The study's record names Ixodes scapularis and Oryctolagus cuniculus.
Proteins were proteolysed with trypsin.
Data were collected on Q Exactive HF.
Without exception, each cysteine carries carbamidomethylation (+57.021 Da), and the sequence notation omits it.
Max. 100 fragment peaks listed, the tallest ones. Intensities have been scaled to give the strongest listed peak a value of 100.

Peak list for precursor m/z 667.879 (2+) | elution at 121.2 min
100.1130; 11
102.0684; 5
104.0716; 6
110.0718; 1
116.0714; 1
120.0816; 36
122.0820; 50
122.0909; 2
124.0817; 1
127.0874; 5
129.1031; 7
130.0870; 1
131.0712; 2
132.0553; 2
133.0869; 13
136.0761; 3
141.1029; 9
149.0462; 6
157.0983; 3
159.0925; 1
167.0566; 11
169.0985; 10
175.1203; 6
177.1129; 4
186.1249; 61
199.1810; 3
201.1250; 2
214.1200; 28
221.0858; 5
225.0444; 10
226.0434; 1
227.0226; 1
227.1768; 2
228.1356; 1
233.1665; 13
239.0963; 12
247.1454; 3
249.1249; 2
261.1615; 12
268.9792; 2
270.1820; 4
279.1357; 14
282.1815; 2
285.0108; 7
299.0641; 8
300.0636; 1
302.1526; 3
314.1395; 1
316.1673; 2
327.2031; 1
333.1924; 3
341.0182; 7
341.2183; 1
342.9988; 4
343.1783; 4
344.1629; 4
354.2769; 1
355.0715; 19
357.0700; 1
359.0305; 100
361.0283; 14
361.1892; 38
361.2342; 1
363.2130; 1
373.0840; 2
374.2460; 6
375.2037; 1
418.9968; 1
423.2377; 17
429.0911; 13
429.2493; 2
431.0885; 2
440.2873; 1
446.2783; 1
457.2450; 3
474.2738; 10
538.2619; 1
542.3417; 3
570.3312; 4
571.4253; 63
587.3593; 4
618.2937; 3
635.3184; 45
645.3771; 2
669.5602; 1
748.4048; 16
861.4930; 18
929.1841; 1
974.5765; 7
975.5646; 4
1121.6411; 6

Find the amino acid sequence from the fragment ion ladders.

The neutral mass calculated from the precursor m/z 667.879 and charge 2+ is 1333.743 Da.

Starting from water plus a proton (19.018), the y series reads from the C-terminus:
y1 175.1203: +156.1025 = R
y3 423.2377: +248.1174 = perhaps F + T (order unknown)
y4 538.2619: +115.0242 = D
y5 635.3184: +97.0565 = P
y6 748.4048: +113.0864 = L/I
y7 861.4930: +113.0882 = L/I
y8 974.5765: +113.0835 = L/I
y9 1121.6411: +147.0646 = F
What is left from the last y ion to MH+: 213.11 = perhaps G + R, or N + V (order unknown)

b series from the N-terminal end, starting value H+ (1.007):
b2 214.1200: +213.1127 = perhaps G + R, or N + V (order unknown)
b3 361.1892: +147.0692 = F
b4 474.2738: +113.0846 = L/I
b5 587.3593: +113.0855 = L/I

These singly charged ions give only part of the sequence: [213.1127]FLLLPD[248.1174]R. Read L as L or I.

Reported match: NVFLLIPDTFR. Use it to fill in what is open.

NV weighs 213.111, for the gap of 213.1127.
TF weighs 248.116, for the gap of 248.1174.
Calculated mass 1333.739 Da; observed 1333.743 Da.

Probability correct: 99%
Fragment ions:
immonium F 120.08
y1 175.12
a2 186.12
b2 214.12
int PDT 314.14
a3 333.19
b3-H2O 343.18
b3-NH3 344.16
b3 361.19
int FLL 374.25
y3 423.24
a4 446.28
b4-NH3 457.25
b4 474.27
y4 538.26
b5-NH3 570.33
b5 587.36
y5-NH3 618.29
y5 635.32
y6 748.40
y7 861.49
y8 974.58
y9 1121.64